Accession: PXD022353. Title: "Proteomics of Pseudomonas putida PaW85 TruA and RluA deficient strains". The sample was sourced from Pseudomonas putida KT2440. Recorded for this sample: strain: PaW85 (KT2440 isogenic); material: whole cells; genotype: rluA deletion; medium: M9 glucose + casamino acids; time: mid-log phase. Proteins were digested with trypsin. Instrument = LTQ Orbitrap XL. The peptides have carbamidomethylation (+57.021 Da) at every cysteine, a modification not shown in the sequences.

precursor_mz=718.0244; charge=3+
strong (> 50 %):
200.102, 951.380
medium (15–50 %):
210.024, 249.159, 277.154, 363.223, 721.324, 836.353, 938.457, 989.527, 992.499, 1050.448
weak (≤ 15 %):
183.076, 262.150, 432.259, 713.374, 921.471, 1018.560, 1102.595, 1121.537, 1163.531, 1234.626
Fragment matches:
m/z 262.150: y2 +SR
m/z 432.259: y4 +AV
m/z 721.324: y6 +CE
m/z 836.353: y7 +D
m/z 951.380: y8 +D
m/z 1050.448: y9 +V
m/z 1163.531: y10 +L
m/z 938.457: y17 2+
m/z 277.154: b2 +IY
m/z 989.527: b9
m/z 249.159: a2
Potential peptides:
  IYIDKEGGILVDDCEAVSR | 90%
PTMs: only the fixed ones | Chemical formula: C92H150N24O33S | Calculated mass: 2151.0518 Da | Precursor mass error: -0.2 ppm | Share of listed intensity explained: 59% | Backbone bonds with an ion: 8 of 18 | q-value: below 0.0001 | Source protein: Ribosome maturation factor RimP (rimP, Q88DV5) | Location: 45-63 | Taxon: Pseudomonas putida | Order taken from the database: I1-Y2, I3-I9, C14-E15, A16-V17, S18-R19